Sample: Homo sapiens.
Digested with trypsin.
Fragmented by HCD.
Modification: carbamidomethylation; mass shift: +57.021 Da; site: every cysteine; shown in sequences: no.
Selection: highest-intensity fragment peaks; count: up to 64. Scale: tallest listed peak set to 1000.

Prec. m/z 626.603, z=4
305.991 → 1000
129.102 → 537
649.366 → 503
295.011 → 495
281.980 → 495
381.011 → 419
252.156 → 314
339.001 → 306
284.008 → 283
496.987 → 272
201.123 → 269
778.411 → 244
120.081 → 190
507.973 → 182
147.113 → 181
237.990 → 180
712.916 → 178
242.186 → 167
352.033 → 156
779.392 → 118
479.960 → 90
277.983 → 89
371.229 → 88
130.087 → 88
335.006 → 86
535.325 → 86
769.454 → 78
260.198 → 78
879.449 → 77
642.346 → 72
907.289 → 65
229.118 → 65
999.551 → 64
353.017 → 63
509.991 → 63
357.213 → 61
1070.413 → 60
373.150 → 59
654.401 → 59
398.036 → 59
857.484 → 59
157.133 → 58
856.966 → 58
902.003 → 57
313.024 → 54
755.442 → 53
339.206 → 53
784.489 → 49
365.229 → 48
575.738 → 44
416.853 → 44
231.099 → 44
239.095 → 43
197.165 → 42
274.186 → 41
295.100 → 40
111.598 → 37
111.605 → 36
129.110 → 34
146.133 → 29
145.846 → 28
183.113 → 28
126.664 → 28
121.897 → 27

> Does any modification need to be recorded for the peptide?
Yes, specifically deamidation on N6.

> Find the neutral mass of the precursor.
2502.383 Da, where the mass equals 4 times (m/z − 1.00728).

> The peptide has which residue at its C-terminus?
That is lysine (K).

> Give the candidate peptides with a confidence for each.
LKDLGN[Deamidated]LVLRPFGLSTENFQIK, probability 0.99

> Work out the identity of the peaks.
y1 = 147.11 | y2 = 260.20 | y4 = 535.33 | y5 = 649.37 | y6 = 778.41 | y7 = 879.45 | b2 = 242.19 | b3 = 357.21 | b6 = 642.35 | b13^2 = 712.92 | b14^2 = 769.45 | y1-H2O = 129.10 | y1-NH3 = 130.09 | y3-NH3 = 371.23 | b3-H2O = 339.21 | imm. F = 120.08

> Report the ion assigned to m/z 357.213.
m/z: 357.213 | Ion: b3 | Description: the first 3 residues (LKD), charge 1+

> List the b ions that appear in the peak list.
b2, b3, b6, b13 and b14.

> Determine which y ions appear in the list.
y1, y2, y4, y5, y6 and y7.

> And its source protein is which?
Tetratricopeptide repeat protein 1 (TTC1, Q99614), residues 251 to 272.